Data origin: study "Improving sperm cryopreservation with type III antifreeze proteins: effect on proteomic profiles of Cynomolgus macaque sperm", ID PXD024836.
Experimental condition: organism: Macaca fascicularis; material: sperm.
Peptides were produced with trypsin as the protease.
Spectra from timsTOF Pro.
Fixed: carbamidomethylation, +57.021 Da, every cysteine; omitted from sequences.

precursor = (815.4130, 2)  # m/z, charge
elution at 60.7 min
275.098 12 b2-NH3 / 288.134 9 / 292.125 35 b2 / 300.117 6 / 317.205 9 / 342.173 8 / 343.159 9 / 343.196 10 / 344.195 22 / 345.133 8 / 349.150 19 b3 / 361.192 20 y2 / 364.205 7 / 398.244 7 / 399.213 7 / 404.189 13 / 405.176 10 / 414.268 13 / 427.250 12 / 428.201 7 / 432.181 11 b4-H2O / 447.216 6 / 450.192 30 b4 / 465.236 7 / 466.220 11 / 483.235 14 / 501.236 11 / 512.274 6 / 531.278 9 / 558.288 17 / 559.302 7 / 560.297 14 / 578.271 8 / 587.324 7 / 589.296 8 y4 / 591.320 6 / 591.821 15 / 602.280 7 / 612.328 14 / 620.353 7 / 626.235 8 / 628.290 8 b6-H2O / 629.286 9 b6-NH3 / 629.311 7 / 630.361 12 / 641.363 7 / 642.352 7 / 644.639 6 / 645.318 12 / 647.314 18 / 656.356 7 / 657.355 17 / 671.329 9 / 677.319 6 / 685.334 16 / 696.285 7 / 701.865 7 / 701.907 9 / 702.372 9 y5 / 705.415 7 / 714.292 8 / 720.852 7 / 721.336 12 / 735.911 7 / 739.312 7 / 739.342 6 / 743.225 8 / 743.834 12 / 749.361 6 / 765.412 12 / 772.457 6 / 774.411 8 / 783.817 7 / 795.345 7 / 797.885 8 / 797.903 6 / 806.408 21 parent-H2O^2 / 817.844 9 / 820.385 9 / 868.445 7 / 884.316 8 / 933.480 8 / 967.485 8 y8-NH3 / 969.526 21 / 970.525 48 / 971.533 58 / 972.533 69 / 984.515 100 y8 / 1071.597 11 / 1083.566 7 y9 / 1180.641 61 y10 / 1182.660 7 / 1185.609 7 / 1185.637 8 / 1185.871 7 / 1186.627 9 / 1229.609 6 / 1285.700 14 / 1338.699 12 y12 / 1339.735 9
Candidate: YQGTPVPANILDWR
Reliability: 75%
Runners-up: other, probability 25%
Neutral mass: 1628.811 Da